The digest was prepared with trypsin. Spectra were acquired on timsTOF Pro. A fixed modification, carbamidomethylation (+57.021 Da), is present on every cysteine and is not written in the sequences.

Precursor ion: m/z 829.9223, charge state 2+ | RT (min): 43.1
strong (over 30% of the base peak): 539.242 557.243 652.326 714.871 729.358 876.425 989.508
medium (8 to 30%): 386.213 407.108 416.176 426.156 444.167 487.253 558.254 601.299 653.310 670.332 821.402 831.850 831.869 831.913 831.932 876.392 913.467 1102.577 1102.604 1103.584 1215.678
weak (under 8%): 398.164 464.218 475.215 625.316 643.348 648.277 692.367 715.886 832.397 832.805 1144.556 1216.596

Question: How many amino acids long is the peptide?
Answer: Residue count: 14.

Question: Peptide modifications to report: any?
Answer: No modifications to list.

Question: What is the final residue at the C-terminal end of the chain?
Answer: That is arginine (R).

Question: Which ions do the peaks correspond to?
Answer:
mz,ion
386.213,y3 +PNR
487.253,y4 +T
601.299,y5 +N
729.358,y6 +Q
876.425,y7 +F
989.508,y8 +L
1102.604,y9 +I
1215.678,y10 +L
444.167,b4
557.243,b5 +L
670.332,b6 +I
692.367,y12-NH3 2+
426.156,b4-H2O
539.242,b5-H2O
652.326,b6-H2O
653.310,b6-NH3
913.467,b8-NH3
416.176,a4
821.402,prec-NH3 2+

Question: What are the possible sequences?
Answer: EEGQLILFQNTPNR, probability 0.99